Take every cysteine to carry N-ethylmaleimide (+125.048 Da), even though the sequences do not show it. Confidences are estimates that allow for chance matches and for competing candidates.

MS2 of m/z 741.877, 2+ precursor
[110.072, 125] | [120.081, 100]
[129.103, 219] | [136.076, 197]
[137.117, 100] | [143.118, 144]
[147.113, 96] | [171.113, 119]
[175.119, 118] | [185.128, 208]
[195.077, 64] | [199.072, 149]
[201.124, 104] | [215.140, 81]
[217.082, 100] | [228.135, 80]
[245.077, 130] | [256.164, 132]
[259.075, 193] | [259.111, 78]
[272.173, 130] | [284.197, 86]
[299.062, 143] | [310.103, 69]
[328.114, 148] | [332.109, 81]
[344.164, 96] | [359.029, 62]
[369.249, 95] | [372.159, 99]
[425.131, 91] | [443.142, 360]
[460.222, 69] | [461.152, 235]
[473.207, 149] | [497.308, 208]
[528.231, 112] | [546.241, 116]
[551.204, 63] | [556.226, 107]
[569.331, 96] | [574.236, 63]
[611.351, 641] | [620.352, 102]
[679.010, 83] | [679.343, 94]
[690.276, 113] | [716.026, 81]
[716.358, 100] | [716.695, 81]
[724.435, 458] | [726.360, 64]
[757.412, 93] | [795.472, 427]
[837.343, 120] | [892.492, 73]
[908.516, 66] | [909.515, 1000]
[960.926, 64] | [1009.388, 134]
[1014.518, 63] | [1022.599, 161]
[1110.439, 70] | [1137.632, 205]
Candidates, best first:
  ESEDINAINGALAR[+10.0083], probability 99%
Molecular formula: C54[13C]6H101N15[15N]4O24
Calculated monoisotopic mass: 1481.7350 Da
Explained intensity: 54%
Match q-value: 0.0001
Taxon: Drosophila melanogaster
Neutral mass: 1481.739 Da
Residues whose order the peaks leave open: E1-S2, G10-A11
Peak annotations:
* 185.128 = y1
* 199.072 = b2-H2O
* 217.082 = b2
* 228.135 = int. IN
* 245.077 = int. ED
* 256.164 = y2
* 328.114 = b3-H2O
* 332.109 = int. SED
* 369.249 = y3
* 443.142 = b4-H2O
* 461.152 = b4
* 497.308 = y5
* 546.241 = a5
* 556.226 = b5-H2O
* 574.236 = b5
* 611.351 = y6
* 724.435 = y7
* 795.472 = y8
* 892.492 = y9-NH3
* 909.515 = y9
* 1022.599 = y10
* 1137.632 = y11

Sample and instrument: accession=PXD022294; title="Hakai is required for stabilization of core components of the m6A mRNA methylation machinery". The sample material stems from Drosophila melanogaster. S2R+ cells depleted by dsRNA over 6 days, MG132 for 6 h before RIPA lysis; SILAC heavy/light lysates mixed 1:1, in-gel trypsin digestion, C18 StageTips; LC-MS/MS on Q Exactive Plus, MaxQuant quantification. Sample details: strain: S2R+; material: cells; silac mix: Hakai knockdown (heavy) vs lacZ control knockdown (light), forward. Proteins were digested with trypsin. Fragment spectra were generated by HCD and measured on Q Exactive Plus.